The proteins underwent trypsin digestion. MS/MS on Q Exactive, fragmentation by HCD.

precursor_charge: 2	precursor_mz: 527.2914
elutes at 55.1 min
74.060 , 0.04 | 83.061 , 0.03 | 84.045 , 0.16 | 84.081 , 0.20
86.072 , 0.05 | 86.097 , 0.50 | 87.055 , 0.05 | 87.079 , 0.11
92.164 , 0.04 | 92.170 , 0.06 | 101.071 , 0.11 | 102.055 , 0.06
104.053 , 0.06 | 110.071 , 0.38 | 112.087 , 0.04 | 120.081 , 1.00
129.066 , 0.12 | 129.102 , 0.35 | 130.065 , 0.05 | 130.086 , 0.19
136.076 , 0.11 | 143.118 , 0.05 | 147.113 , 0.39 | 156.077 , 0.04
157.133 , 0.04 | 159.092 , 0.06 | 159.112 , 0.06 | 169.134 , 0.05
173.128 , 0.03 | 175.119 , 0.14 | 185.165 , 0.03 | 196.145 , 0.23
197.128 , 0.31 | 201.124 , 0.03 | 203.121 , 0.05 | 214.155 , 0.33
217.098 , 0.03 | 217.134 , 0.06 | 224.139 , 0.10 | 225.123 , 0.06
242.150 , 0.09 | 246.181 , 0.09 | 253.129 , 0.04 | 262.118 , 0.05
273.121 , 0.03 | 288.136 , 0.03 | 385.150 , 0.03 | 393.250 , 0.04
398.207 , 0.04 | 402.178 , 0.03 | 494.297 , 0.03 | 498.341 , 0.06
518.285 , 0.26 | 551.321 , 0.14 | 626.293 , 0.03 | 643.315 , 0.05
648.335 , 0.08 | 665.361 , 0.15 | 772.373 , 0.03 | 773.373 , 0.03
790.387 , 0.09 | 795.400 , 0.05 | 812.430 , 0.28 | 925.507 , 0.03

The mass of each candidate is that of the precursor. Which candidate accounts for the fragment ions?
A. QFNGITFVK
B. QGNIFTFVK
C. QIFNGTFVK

QIFNGTFVK, labeled C.

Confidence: secure
Fragment matches:
ion	m/z
imm. F	120.08
imm. L/I	86.10
y(1)	147.11
y(1)-18	129.10
a(2)	214.16
y(7)	812.43
prec-18^2	518.29
imm. K-17	84.08
y(1)-17	130.09
imm. Q-17	84.05
y(6)	665.36
y(5)	551.32
a(1)	101.07
b(2)-18	224.14
y(2)	246.18
b(2)	242.15
b(7)-18	790.39
y(6)-17	648.34
b(2)-17	225.12
int. FN	262.12
b(6)-18	643.32
imm. N	87.06
y(7)-17	795.40
y(3)	393.25
y(7)-17^2	398.21
imm. T	74.06
y(8)	925.51
int. NGT	273.12
y(4)	494.30